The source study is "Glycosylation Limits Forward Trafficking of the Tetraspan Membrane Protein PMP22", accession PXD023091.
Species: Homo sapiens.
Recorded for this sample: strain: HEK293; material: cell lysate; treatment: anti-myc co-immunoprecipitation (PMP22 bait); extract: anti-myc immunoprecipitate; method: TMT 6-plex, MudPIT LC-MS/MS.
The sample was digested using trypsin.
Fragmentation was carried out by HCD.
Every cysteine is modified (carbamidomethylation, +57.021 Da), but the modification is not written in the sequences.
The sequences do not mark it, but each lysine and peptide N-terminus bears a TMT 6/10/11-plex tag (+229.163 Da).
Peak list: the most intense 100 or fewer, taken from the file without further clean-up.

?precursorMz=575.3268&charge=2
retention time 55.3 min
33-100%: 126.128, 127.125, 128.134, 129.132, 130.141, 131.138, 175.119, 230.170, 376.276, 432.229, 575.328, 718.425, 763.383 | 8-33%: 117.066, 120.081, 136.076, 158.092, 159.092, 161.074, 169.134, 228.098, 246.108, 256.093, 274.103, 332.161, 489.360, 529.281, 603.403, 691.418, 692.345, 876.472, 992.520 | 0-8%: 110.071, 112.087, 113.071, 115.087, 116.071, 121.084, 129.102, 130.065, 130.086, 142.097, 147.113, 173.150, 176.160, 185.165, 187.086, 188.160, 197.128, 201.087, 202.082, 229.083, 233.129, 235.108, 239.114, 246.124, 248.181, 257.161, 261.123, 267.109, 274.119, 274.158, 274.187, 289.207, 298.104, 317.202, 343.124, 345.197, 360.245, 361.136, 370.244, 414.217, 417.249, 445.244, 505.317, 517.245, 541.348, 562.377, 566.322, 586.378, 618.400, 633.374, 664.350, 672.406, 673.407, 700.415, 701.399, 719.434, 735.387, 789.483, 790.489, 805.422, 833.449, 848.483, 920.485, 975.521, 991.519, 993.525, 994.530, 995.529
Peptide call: SDPYALVR
Estimated probability: 99%
Mods: only the fixed ones; Matched intensity: 66%; Bonds covered: 7 of 7; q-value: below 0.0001; Species: Homo sapiens; Observed mass: 1148.639 Da
Peaks accounted for:
  718.425 y6
  130.141 reporter ion
  127.125 reporter ion
  575.328 parent++
  128.134 reporter ion
  432.229 b2
  129.132 reporter ion
  175.119 y1
  131.138 reporter ion
  230.170 cleaved tag
  126.128 reporter ion
  763.383 b5
  692.345 b4
  136.076 imm Y
  332.161 int. PYA
  876.472 b6
  529.281 b3
  158.092 y1-NH3
  735.387 a5
  445.244 int. PYAL
  257.161 y2-NH3
  317.202 b1
  261.123 int. PY
  235.108 int. YA
  701.399 y6-NH3
  833.449 y7
  233.129 int. PY-CO
  112.087 imm R-NH3
  274.187 y2
  289.207 a1
  664.350 a4
  414.217 b2-H2O
  370.244 y3-NH3
  719.434 y6 M+1
  566.322 parent-H2O++